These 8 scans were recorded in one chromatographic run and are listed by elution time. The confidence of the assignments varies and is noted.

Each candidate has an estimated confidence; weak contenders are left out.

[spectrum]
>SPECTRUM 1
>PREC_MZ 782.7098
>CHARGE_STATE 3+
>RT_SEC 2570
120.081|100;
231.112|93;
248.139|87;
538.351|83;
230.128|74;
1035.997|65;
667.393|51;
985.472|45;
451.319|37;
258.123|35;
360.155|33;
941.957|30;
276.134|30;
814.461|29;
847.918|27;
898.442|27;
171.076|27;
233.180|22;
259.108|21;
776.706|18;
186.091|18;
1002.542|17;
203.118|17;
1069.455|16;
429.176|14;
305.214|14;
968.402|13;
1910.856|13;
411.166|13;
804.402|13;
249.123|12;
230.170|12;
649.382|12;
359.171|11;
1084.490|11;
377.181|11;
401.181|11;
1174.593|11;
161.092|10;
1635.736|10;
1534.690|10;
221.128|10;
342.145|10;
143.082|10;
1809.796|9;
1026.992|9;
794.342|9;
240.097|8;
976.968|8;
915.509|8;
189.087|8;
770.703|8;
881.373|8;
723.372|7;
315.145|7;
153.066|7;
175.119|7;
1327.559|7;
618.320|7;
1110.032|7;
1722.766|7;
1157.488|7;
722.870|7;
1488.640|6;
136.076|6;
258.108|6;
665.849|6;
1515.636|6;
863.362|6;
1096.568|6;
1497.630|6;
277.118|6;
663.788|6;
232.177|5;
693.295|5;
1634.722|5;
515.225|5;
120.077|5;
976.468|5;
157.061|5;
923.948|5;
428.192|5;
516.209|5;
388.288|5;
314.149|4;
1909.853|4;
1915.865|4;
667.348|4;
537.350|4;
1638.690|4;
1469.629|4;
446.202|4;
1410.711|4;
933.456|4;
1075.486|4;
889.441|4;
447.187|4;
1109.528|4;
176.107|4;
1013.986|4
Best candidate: QFTSSTSYNRGDSTFESK(tmtpro) 99%
PTMs: a TMTpro tag on K18
Intensity explained: 69%
Backbone bonds with an ion: 16 of 17
Explained peaks:
120.081	imm. F
136.076	imm. Y
161.092	internal TS-CO
171.076	internal TS-H2O
189.087	internal TS
221.128	internal FT-CO
231.112	internal FT-H2O
248.139	a2+
249.123	internal FT
258.123	b2-H2O+
259.108	b2-NH3+
276.134	b2+
277.118	internal FE
305.214	tag ion
359.171	b3-H2O+
360.155	b3-NH3+
377.181	b3+
446.202	b4-H2O+
447.187	b4-NH3+
451.319	y1+
538.351	y2+
649.382	y3-H2O+
663.788	b12-H2O++
665.849	y9++
667.393	y3+
722.870	y10++
723.372	y10++ isotope
776.706	parent-H2O+++
804.402	y11++
814.461	y4+
847.918	y12++
889.441	y13-H2O++
898.442	y13++
915.509	y5+
941.957	y14++
976.468	y15-H2O++
976.968	y15-NH3++
985.472	y15++
1002.542	y6+
1026.992	y16-H2O++
1035.997	y16++
1109.528	y17++
1110.032	y17++ isotope
1174.593	y8+
1327.559	b12-NH3+
1515.636	b14-NH3+

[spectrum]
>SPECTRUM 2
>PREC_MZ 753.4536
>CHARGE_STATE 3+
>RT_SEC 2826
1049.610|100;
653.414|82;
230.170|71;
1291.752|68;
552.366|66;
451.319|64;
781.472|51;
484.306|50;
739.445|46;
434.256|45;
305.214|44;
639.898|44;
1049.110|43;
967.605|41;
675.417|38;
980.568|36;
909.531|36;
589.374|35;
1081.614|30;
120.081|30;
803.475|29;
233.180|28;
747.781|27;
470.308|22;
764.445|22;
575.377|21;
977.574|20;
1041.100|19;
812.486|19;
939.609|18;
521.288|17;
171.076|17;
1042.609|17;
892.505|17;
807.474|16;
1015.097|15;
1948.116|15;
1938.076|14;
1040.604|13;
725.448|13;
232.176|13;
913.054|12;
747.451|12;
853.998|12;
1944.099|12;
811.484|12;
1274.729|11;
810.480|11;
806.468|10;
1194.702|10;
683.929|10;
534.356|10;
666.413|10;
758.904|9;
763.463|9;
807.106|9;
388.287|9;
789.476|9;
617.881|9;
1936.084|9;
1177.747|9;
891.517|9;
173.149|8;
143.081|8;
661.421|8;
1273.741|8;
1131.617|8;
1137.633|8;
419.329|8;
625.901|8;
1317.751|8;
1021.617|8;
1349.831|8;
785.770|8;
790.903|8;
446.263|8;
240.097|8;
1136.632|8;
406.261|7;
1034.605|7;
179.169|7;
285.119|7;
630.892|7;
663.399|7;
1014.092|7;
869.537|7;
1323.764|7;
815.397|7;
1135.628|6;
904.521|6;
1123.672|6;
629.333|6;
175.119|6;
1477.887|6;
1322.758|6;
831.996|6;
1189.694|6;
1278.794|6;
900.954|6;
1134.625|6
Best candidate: unassigned

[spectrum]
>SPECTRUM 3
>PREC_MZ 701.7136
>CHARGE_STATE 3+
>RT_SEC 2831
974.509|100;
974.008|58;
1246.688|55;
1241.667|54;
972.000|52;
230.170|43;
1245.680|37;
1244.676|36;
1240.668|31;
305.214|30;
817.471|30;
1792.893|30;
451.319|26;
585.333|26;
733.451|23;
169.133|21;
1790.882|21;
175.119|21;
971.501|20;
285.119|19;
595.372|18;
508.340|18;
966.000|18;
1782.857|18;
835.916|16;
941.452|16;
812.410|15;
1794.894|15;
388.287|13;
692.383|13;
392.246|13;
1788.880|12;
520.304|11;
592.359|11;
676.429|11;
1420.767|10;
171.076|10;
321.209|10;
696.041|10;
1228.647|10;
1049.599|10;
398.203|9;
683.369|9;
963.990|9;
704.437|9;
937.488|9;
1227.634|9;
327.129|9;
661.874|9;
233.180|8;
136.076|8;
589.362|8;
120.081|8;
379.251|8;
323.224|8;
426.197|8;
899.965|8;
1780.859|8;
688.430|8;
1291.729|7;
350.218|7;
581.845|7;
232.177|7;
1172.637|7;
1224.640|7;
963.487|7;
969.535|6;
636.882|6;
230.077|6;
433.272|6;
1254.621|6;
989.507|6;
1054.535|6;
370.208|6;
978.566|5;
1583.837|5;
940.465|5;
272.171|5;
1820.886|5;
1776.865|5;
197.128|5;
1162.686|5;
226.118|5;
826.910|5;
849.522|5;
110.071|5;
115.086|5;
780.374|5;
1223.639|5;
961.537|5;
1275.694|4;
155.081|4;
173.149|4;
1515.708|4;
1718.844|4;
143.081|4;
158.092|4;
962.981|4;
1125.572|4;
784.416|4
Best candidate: (tmtpro)-SQYEQ(deam)LAEQNRK(tmtpro) 90%
PTMs: a TMTpro tag on the N-terminus, deamidation on Q5 and a TMTpro tag on K12
Intensity explained: 17%
Backbone bonds with an ion: 9 of 11
Explained peaks:
136.076	imm. Y
305.214	tag ion
392.246	b1+
451.319	y1+
520.304	b2+
581.845	y7++
683.369	b3+
696.041	parent-NH3+++
704.437	y3-NH3+
784.416	a4+
812.410	b4+
826.910	b11++
849.522	y4+
941.452	b5+
961.537	y5-NH3+
978.566	y5+
1049.599	y6+
1054.535	b6+
1125.572	b7+
1162.686	y7+
1254.621	b8+
1291.729	y8+
1420.767	y9+
1583.837	y10+

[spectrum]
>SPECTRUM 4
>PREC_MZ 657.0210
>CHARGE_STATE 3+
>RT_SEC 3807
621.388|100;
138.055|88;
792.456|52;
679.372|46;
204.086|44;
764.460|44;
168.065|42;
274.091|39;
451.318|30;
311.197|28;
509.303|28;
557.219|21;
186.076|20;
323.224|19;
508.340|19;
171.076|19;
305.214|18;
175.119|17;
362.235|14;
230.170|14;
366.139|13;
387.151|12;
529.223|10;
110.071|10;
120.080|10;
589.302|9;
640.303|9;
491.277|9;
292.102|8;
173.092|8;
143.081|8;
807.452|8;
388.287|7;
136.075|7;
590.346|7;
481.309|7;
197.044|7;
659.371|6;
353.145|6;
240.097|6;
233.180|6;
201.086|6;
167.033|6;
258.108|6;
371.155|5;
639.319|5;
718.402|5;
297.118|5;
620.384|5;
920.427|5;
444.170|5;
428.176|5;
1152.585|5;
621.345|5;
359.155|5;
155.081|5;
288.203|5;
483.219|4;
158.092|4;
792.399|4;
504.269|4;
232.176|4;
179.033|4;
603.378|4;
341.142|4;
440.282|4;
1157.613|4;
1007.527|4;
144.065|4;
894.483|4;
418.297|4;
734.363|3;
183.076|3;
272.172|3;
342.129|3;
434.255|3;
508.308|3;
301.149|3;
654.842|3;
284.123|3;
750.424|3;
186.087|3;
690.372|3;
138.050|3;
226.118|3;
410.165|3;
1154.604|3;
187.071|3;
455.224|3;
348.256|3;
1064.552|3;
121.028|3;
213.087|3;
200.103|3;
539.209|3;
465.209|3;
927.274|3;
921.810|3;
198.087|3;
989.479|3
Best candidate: (tmtpro)-GFP(ox)GLP(ox)GP(ox)SGEP(ox)GK(tmtpro) 75%; or another sequence or form 25%
Explained peaks:
120.080	imm. F
240.097	internal GP(ox)S-H2O
258.108	internal GP(ox)S
284.123	internal P(ox)GP(ox)
305.214	tag ion
311.197	y3++
362.235	b1+
371.155	internal P(ox)GP(ox)S
387.151	internal P(ox)SGE
428.176	internal P(ox)GP(ox)SG
451.318	y1+
481.309	a2+
504.269	y7++
508.340	y2+
509.303	b2+
557.219	internal P(ox)GP(ox)SGE
589.302	y9++
603.378	y3-H2O+
621.388	y3+
679.372	b4+
750.424	y4+
764.460	a5+
792.456	b5+
807.452	y5+
894.483	y6+
1007.527	y7+
1064.552	y8+

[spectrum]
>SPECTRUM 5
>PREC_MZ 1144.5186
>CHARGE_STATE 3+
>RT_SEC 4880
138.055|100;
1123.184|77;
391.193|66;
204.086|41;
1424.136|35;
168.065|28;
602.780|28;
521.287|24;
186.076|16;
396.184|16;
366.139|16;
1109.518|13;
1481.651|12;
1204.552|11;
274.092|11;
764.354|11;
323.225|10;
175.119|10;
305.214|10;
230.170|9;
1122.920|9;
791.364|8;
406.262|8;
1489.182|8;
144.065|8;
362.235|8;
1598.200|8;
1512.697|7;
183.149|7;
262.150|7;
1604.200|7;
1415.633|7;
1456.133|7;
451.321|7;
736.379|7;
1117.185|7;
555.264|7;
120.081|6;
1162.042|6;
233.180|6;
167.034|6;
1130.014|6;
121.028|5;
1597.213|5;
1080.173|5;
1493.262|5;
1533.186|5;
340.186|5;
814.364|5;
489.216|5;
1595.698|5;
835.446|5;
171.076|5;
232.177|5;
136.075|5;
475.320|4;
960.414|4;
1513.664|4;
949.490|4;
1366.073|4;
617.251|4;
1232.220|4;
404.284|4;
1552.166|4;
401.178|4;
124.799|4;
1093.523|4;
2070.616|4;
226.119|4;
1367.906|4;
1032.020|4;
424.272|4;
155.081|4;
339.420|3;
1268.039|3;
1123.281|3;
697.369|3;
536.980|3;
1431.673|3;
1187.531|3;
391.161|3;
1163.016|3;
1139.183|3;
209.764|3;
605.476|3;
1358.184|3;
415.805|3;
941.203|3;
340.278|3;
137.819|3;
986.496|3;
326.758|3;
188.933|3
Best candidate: (tmtpro)-TN(deam)TNVNC(cam)PIEC(cam)FM(ox)PLDVQADREDSRE 65%; or (tmtpro)-TN(deam)TNVNC(cam)P(ox)IEC(cam)FMPLDVQADREDSRE 20%; or another sequence or form 15%
Same sequence; the site is what is uncertain.
Explained peaks (first sequence):
120.081	imm. F
305.214	tag ion
340.186	internal PIE
391.193	y3+
396.184	y6++
401.178	internal DRE
406.262	b1+
489.216	y8++
521.287	b2+
602.780	y10++
617.251	y5-H2O+
736.379	b4+
791.364	y6+
835.446	b5+
949.490	b6+
1109.518	b7+
1123.184	parent-CH4SO+++
1187.531	y10-NH3+
1204.552	y10+
1415.633	y12-NH3+
1424.136	y24-CH4SO++
1431.673	b10-NH3+
1456.133	y24++
1512.697	y13-NH3+

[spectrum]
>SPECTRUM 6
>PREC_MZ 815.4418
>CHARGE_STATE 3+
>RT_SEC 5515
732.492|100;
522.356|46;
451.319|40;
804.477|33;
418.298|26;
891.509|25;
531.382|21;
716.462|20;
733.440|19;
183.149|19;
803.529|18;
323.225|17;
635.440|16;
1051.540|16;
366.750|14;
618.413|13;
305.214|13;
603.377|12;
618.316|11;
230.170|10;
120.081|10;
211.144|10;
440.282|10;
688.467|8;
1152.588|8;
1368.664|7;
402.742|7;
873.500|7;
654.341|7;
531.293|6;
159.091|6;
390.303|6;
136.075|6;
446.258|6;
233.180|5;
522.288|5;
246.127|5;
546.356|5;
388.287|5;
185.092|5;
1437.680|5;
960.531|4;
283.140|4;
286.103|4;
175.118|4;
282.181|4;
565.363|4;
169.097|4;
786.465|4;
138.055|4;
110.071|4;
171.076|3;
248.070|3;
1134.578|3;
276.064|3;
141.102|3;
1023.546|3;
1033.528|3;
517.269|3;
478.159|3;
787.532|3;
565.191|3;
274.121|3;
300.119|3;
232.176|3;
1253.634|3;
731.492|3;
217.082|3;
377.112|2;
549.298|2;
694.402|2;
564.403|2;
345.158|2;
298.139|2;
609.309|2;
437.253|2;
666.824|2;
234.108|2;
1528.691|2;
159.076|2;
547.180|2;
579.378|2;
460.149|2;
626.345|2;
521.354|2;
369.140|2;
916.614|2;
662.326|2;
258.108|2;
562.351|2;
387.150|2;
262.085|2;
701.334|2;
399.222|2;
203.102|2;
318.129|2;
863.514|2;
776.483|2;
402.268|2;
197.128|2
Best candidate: (tmtpro)-IISN(deam)ASC(cam)TTNC(cam)LAPLAK(tmtpro) as its M+1 isotope 45%; or (tmtpro)-IISN(deam)ASC(cam)TTN(deam)C(cam)LAPLAK(tmtpro) 40%
Deamidation and a 13C precursor both add about 1 Da.
Explained peaks (first sequence):
141.102	internal AP-CO
159.076	internal AS
169.097	internal AP
183.149	internal PL-CO
185.092	internal TT-H2O
203.102	internal TT
211.144	internal PL
246.127	internal C(cam)L-CO
248.070	internal SC(cam)
262.085	internal C(cam)T
274.121	internal C(cam)L
282.181	internal LAP
305.214	tag ion
345.158	internal C(cam)LA
366.750	y4++
390.303	a1+
402.268	y5++
418.298	b1+
451.319	y1+
522.356	y2+
531.382	b2+
609.309	y14+++
618.413	b3+
635.440	y3+
732.492	y4+
733.440	b4+
776.483	a5+
786.465	b5-H2O+
803.529	y5+
804.477	b5+
863.514	a6+
873.500	b6-H2O+
891.509	b6+
916.614	y6+
1023.546	a7+
1033.528	b7-H2O+
1051.540	b7+
1134.578	b8-H2O+
1152.588	b8+
1253.634	b9+

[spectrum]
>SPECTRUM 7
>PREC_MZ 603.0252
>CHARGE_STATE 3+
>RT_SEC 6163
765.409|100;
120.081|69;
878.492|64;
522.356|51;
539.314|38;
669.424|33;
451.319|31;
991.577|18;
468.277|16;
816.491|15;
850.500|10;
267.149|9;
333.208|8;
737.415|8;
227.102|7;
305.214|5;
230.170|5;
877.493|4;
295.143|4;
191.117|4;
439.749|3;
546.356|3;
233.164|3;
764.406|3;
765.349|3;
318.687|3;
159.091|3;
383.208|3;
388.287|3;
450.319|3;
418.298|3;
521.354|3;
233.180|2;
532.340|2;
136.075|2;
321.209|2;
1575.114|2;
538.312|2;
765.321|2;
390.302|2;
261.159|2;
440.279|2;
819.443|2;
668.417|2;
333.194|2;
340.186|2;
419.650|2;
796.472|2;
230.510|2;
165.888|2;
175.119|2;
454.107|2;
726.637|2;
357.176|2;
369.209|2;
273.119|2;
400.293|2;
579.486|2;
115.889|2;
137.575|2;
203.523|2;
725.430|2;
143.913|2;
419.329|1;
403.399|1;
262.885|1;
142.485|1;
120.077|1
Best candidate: (tmtpro)-YAPELLFFAK(tmtpro) 99%
PTMs: a TMTpro tag on the N-terminus and a TMTpro tag on K10
Intensity explained: 82%
Backbone bonds with an ion: 8 of 9
Explained peaks:
120.081	imm. F
136.075	imm. Y
227.102	internal PE
233.164	internal LF-CO
261.159	internal LF
267.149	internal FF-CO
295.143	internal FF
305.214	tag ion
340.186	internal PEL
440.279	a1+
451.319	y1+
468.277	b1+
522.356	y2+
539.314	b2+
669.424	y3+
737.415	a4+
765.409	b4+
816.491	y4+
850.500	a5+
878.492	b5+
991.577	b6+

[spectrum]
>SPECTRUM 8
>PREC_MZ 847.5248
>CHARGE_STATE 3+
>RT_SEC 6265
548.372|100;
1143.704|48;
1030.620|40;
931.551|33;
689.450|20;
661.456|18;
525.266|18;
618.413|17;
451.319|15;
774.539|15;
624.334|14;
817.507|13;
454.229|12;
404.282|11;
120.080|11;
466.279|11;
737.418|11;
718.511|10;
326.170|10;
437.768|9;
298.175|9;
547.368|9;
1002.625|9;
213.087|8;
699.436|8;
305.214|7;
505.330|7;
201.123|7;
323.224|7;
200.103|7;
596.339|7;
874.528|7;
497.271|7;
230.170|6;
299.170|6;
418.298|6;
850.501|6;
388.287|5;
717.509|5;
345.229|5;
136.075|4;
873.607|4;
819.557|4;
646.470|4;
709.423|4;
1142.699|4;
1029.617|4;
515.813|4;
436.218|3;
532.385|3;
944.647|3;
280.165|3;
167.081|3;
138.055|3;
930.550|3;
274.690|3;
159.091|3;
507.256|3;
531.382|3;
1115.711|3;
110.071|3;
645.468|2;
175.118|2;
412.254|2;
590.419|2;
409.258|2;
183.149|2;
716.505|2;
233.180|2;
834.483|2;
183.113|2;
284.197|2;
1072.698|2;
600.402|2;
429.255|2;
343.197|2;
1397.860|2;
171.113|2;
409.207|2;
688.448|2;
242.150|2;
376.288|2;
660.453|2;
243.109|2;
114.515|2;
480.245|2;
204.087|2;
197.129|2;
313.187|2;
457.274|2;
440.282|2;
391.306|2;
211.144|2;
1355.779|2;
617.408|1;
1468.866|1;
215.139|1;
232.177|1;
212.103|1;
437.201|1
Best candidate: (tmtpro)-VTIAQGGVLPN(deam)IQAVLLPK(tmtpro) 95%
PTMs: a TMTpro tag on the N-terminus, deamidation on N11 and a TMTpro tag on K19
Intensity explained: 68%
Backbone bonds with an ion: 17 of 18
Explained peaks:
171.113	internal AV
183.149	internal LP-CO
197.129	internal TI-H2O
200.103	internal AQ
211.144	internal LP
213.087	internal PN(deam)
215.139	internal TI
242.150	internal IQ
243.109	internal QGG
274.690	y2++
284.197	internal AVL
299.170	internal QAV
305.214	tag ion
313.187	internal IAQ
326.170	internal LPN(deam)
376.288	a1+
404.282	b1+
412.254	internal IQAV
451.319	y1+
454.229	internal PN(deam)IQ
505.330	b2+
525.266	internal PN(deam)IQA
548.372	y2+
590.419	a3+
600.402	b3-H2O+
618.413	b3+
624.334	internal PN(deam)IQAV
661.456	y3+
689.450	b4+
699.436	y10++
774.539	y4+
817.507	b5+
873.607	y5+
874.528	b6+
931.551	b7+
944.647	y6+
1002.625	a8+
1030.620	b8+
1072.698	y7+
1115.711	a9+
1143.704	b9+
1355.779	b11+
1397.860	y10+
1468.866	b12+

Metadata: Origin (species): Homo sapiens. Proteins were cut into peptides with trypsin. Run on Orbitrap Exploris 480, fragmented with HCD.